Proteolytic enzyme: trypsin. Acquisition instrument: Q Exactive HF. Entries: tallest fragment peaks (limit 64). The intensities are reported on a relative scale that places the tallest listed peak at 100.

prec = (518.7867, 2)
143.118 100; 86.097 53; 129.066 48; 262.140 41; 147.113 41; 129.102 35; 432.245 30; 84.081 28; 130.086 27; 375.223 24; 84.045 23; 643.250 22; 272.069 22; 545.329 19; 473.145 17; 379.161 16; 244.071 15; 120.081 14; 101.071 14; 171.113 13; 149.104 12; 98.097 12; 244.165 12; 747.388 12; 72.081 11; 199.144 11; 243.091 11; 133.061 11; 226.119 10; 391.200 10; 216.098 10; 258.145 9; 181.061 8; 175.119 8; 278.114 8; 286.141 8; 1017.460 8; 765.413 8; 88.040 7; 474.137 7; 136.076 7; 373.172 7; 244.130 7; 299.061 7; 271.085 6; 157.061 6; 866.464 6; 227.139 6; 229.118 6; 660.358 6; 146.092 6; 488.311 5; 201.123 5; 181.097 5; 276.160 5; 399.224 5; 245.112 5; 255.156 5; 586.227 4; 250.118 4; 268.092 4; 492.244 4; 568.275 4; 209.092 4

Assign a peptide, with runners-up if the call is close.
1. [Carbamidomethyl]-ITNYIVEK: 90%

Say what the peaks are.
mz,ion
147.113,y1
375.223,y3
488.311,y4
765.413,y6
866.464,y7
171.113,b1
129.102,y1-H2O
130.086,y1-NH3
258.145,y2-H2O
143.118,a1
244.165,a2
379.161,TNY internal
391.200,NYI internal
492.244,TNYI internal
72.081,imm(V)
84.045,imm(E-H2O)
84.081,imm(K-NH3)
86.097,imm(L/I)
136.076,imm(Y)

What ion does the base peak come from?
The ion at m/z 143.118 is a1, corresponding to the first residue (I), charge 1+, minus CO.

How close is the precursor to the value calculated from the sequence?
The deviation from the calculated m/z of 518.7873 is -1.2 ppm.